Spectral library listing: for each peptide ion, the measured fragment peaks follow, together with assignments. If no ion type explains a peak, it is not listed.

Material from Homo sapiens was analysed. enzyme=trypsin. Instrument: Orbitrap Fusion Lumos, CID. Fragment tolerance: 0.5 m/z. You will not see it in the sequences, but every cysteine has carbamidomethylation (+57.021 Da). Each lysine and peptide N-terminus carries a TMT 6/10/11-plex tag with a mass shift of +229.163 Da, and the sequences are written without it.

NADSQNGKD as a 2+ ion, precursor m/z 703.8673
415.23 99 b2
530.27 721 b3
548.32 81 y3
637.35 567 b8²⁺
662.44 204 y4
695.14 763 p-H2O²⁺
859.41 122 b6
877.46 999 y6
992.50 123 y7
1063.54 124 y8
Estimated confidence: high, 99%